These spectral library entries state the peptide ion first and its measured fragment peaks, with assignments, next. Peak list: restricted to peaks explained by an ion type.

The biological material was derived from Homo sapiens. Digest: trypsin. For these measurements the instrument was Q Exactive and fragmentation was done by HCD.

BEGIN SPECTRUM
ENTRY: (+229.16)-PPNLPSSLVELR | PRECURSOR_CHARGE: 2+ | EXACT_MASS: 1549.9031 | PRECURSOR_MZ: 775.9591
m/z,интенсивность,отнесение
158.092,8.77,y1-NH3
175.119,34.74,y1
230.170,100.00,tag ion
271.177,6.04,y2-NH3
288.203,33.18,y2
393.227,7.31,y7-H2O 2+
538.319,14.86,b3
623.409,15.48,a4
651.403,21.30,b4
900.516,16.05,y8
922.526,7.47,b7
1035.608,7.79,b8
1134.683,5.89,b9
1224.696,19.35,y11
1225.697,19.60,y11 13C
1263.717,7.70,b10
END SPECTRUM
Confidence: 99%

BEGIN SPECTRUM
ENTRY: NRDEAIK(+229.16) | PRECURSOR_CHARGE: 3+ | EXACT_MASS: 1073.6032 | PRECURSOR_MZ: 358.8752
m/z,интенсивность,отнесение
230.170,25.42,tag ion
254.124,12.15,b2-NH3
271.151,12.68,b2
369.152,3.37,b3-NH3
376.276,100.00,y1
386.178,16.98,b3
487.226,28.69,a4
489.360,15.05,y2
498.193,4.23,b4-NH3
515.221,54.88,b4
558.264,17.20,a5
560.396,2.53,y3
568.246,1.28,b5-H2O
586.258,26.98,b5
END SPECTRUM
Confidence: 99%

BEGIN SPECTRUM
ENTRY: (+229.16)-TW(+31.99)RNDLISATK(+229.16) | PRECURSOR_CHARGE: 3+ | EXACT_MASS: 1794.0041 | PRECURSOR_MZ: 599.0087
m/z,интенсивность,отнесение
230.170,87.68,tag ion
331.217,10.96,b1
353.196,4.01,b3 2+
376.276,38.24,y1
386.178,8.65,int RND
467.732,100.00,b5 2+
477.323,29.76,y2
524.273,12.68,b6 2+
531.277,4.91,b2-H2O
548.361,10.74,y3
549.289,21.96,b2
593.336,4.45,parent-NH3 3+
617.381,4.55,y4-H2O
623.868,15.20,y9 2+
635.392,61.89,y4
748.474,21.50,y5
861.560,21.95,y6
917.426,27.03,b5-NH3
934.459,11.53,b5
1030.518,5.01,b6-NH3
END SPECTRUM
Confidence: 90%

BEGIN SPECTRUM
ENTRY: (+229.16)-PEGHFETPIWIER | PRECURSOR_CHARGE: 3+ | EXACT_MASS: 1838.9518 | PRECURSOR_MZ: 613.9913
m/z,интенсивность,отнесение
120.081,85.11,imm(F)
159.092,18.58,imm(W)
175.119,35.91,y1
183.149,22.85,int PI-CO
211.144,10.94,int PI
230.170,72.75,tag ion
249.123,9.95,int FE-CO
277.118,7.86,int FE
325.676,72.22,b4 2+
397.223,19.60,int PIW
399.210,13.54,b5 2+
417.245,11.55,y3
428.270,8.33,a2
456.265,31.10,b2
463.732,16.55,b6 2+
485.292,8.02,a3
505.251,15.20,b7-H2O 2+
513.287,100.00,b3
586.299,8.55,y4-NH3
603.325,42.72,y4
622.351,43.82,a4
650.346,78.71,b4
716.409,24.49,y5
797.417,7.10,b5
813.462,73.29,y6
914.510,21.33,y7
926.457,7.39,b6
1043.552,20.89,y8
1190.620,12.90,y9
END SPECTRUM
Confidence: 99%

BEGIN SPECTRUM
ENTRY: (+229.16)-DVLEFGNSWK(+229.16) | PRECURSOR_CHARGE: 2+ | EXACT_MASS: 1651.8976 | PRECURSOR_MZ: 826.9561
m/z,интенсивность,отнесение
120.081,11.23,imm(F)
159.092,7.53,imm(W)
230.170,100.00,tag ion
345.197,85.49,b1
376.276,59.09,y1
416.271,34.16,a2
444.266,52.34,b2
529.355,9.38,a3
557.350,39.11,b3
562.356,24.10,y2
649.388,18.29,y3
658.399,11.91,a4
686.393,49.14,b4
763.432,7.79,y4
805.466,6.65,a5
818.445,7.19,parent-NH3 2+
820.453,26.08,y5
833.460,12.02,b5
890.481,10.45,b6
967.521,26.67,y6
1004.522,12.47,b7
1073.548,6.68,b8-H2O
1091.554,10.24,b8
1096.561,18.37,y7
1209.651,10.42,y8
1308.707,8.33,y9
END SPECTRUM
Confidence: 99%